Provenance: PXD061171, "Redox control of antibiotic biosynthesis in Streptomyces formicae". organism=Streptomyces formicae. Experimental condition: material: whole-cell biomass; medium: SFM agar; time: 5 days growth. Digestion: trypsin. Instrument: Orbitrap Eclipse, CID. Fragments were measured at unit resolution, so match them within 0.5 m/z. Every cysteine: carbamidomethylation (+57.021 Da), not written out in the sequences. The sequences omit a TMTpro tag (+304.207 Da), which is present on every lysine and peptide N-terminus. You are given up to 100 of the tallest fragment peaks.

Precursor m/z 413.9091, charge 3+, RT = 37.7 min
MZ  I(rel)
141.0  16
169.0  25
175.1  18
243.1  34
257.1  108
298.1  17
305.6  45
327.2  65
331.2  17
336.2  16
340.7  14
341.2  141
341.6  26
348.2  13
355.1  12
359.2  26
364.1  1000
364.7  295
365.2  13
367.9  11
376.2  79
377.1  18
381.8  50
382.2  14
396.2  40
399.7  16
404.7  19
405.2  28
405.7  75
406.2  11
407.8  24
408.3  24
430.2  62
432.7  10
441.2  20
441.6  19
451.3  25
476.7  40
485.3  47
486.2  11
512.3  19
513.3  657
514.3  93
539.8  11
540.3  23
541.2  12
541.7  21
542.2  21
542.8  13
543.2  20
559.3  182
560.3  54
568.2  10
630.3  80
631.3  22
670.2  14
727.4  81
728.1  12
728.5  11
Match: AHPAEAALR (0.99)
Mods: only the fixed ones
Monoisotopic mass: 1238.7056 Da
Intensity explained: 72%
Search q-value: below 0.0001
Protein's organism: Streptomyces formicae
Residues the ladder does not order: L8-R9
Fragment assignments:
  257.1 b(2)++
  305.6 b(3)++
  341.2 b(4)++ or y(3)-H2O
  359.2 y(3)
  364.1 y(7)++
  376.2 b(1)
  377.1 b(1) iso1
  405.7 b(5)++
  430.2 y(4)
  476.7 b(7)++
  485.3 a(2)
  513.3 b(2)
  514.3 b(2) iso1
  559.3 y(5)
  560.3 y(5) iso1
  630.3 y(6)
  631.3 y(6) iso1
  727.4 y(7)